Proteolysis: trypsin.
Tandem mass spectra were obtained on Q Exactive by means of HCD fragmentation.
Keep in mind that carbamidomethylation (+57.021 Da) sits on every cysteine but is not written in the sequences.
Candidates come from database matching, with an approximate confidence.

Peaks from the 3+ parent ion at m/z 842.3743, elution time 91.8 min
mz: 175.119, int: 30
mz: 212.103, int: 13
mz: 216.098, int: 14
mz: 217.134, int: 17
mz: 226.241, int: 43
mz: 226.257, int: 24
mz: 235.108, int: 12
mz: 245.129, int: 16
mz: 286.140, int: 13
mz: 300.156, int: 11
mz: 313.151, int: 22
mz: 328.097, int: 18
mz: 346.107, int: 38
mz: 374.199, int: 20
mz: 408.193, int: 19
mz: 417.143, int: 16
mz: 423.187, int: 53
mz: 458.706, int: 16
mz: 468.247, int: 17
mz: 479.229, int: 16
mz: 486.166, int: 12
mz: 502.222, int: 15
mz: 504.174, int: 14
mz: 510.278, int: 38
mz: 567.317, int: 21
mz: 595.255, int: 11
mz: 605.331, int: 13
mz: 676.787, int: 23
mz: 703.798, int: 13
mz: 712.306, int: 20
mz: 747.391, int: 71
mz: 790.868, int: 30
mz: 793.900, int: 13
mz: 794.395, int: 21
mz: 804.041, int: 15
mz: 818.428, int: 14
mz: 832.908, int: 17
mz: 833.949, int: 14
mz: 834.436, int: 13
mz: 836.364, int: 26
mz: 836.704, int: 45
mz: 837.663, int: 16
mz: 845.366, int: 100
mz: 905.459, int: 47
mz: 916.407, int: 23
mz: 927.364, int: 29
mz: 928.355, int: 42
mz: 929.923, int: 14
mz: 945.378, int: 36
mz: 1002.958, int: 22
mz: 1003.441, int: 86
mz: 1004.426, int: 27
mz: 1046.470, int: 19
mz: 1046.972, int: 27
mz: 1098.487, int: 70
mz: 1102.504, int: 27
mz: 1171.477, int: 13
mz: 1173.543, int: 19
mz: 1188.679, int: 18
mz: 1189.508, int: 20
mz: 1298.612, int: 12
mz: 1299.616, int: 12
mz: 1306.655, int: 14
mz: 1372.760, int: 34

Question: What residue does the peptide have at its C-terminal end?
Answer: Arginine (R)

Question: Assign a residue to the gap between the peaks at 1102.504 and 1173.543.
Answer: The gap is 71.039, which matches alanine (A), residue mass 71.037.

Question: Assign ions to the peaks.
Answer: 175.119 is y1 +R | 510.278 is y4 +PTH | 845.366 is y7 +PAS(ph) | 423.187 is y7++ | 916.407 is y8 +A | 458.706 is y8++ | 1003.441 is y9 +S | 502.222 is y9++ | 1102.504 is y10 +V | 1173.543 is y11 +A | 790.868 is y14++ +PFY | 1002.958 is y17++ +FNY | 1046.470 is y18++ +S | 216.098 is b2 +QS | 945.378 is b8 | 1189.508 is b10 +PF | 747.391 is y7-H3PO4 | 374.199 is y7-H3PO4++ | 818.428 is y8-H3PO4 | 905.459 is y9-H3PO4 | 346.107 is b3-NH3 | 417.143 is b4-NH3 | 504.174 is b5-NH3 | 927.364 is b8-H2O | 928.355 is b8-NH3 | 836.364 is precursor-H2O+++ | 217.134 is internal PF-CO | 235.108 is internal SF | 245.129 is internal PF | 408.193 is internal YPF | 479.229 is internal PFYA | 836.704 is precursor-H2O+++ isotope | 1046.972 is y18++ isotope

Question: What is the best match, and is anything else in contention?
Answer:
1) QSM(ox)ASFNYPFYAVSAPAS(ph)PTHR [99%]

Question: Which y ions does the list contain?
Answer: y1, y4, y7, y8, y9, y10, y11, y14, y17 and y18.

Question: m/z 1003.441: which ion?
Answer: m/z 1003.441, ion y9, the last 9 residues (SAPASPTHR), charge 1+.

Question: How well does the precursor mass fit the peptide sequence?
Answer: The theoretical value, m/z 842.3700, yields a relative error of +5.1 ppm.

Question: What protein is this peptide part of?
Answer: Protein BRASSINAZOLE-RESISTANT 1 (BZR1, Q8S307), residues 207 to 228.